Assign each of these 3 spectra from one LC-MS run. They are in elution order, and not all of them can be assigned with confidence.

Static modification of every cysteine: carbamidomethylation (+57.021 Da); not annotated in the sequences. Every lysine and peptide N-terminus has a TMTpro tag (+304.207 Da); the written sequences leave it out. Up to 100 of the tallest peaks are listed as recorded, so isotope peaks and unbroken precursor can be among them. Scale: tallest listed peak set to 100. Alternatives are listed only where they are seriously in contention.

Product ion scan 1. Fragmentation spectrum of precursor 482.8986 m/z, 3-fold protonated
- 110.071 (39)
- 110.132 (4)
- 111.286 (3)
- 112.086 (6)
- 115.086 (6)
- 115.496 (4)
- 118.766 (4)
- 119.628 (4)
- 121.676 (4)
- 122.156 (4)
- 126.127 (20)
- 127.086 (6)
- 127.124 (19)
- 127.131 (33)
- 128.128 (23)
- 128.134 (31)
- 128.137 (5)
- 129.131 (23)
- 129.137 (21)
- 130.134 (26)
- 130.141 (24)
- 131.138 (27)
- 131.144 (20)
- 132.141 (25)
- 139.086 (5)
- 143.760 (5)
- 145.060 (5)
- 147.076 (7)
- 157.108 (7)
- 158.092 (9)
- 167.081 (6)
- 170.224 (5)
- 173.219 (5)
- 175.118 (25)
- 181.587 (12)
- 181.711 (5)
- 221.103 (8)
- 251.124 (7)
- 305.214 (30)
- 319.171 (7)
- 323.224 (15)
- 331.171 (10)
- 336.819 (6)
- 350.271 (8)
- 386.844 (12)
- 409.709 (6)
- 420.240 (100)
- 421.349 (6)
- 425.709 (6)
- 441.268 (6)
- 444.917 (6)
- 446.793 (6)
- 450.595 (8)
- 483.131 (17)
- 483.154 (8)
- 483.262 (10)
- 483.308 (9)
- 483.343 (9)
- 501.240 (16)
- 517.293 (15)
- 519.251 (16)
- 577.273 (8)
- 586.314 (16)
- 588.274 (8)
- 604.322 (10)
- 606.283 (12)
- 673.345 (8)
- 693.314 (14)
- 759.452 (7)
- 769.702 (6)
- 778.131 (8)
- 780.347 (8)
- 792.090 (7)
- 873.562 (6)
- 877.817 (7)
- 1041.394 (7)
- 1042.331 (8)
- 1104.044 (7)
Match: unassigned

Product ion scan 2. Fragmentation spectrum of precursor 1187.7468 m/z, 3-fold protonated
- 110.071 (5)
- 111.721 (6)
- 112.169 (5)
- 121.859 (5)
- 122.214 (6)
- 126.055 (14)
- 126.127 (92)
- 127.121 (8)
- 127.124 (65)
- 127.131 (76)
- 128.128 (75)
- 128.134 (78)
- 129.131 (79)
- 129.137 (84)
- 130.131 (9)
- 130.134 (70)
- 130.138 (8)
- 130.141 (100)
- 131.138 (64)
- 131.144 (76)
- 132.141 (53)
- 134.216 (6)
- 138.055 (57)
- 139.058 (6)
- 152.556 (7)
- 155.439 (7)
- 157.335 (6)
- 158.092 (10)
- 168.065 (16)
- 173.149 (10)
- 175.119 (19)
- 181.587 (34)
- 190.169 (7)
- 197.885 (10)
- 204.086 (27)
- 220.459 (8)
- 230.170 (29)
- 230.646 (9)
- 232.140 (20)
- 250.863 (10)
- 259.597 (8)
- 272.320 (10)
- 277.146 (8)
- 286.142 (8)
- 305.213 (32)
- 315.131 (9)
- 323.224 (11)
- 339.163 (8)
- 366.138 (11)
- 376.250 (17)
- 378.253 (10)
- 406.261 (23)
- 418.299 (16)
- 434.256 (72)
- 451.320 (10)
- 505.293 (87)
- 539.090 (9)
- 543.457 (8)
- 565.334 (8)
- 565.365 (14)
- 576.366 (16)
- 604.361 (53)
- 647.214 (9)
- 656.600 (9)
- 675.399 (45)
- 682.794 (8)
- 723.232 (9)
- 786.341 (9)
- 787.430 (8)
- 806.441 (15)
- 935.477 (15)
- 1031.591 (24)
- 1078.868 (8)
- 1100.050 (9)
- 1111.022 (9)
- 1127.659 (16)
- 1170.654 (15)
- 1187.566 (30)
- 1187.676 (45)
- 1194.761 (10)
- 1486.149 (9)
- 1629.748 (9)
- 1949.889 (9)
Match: unknown

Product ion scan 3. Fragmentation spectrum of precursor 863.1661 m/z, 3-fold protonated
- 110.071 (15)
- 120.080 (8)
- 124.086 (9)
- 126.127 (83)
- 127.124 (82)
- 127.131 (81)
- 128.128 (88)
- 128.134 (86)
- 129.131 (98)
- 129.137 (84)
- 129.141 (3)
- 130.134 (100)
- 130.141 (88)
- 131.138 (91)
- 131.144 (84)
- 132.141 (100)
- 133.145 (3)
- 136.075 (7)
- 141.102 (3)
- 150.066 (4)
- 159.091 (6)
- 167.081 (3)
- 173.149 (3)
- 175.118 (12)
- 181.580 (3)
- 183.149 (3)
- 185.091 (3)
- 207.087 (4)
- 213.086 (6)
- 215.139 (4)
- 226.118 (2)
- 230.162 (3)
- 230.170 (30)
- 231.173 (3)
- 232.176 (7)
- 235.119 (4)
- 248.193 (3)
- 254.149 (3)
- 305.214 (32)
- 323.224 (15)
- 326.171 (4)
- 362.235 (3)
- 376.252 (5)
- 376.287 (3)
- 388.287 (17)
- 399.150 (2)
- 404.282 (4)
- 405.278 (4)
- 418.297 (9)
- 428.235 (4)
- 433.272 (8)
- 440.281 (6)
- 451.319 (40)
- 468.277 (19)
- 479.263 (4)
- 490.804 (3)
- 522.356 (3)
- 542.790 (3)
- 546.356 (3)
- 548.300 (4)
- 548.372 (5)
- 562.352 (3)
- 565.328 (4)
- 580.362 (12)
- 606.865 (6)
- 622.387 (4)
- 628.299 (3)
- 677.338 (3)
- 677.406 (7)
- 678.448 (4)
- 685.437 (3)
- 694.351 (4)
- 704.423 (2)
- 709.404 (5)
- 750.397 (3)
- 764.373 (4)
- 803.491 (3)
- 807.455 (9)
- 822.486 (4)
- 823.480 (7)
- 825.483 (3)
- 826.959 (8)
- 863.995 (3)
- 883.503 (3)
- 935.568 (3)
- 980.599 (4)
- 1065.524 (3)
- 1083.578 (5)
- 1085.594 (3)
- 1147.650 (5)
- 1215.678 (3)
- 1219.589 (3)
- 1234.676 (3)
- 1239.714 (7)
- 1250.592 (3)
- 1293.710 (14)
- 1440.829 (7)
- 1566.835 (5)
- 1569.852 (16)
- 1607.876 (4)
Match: LQQAVSEKCFHISK
Probability correct: 0.35
Other candidates: other [0.65]
What each peak is: 132.14 is reporter | 130.13 is reporter | 129.13 is reporter | 131.14 is reporter | 130.14 is reporter | 128.13 is reporter | 128.13 is reporter | 131.14 is reporter | 129.14 is reporter | 126.13 is reporter | 127.12 is reporter | 127.13 is reporter | 451.32 is y1 | 305.21 is whole tag | 110.07 is Imm-H | 418.30 is b1 | 826.96 is b9(2+) | 120.08 is Imm-F | 548.30 is y6(2+) | 133.15 is reporter | 935.57 is y5 | 546.36 is b2 | 129.14 is reporter | 1085.59 is y13(2+)

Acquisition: Species: Mus musculus. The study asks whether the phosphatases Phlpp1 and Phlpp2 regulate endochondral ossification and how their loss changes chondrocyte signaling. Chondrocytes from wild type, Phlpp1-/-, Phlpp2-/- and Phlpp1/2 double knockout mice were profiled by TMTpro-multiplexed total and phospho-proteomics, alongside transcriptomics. The sample: material: chondrocytes; extract: total protein (unenriched); fraction: 03. Proteins were subjected to digestion with trypsin. Instrument: Orbitrap Fusion Lumos.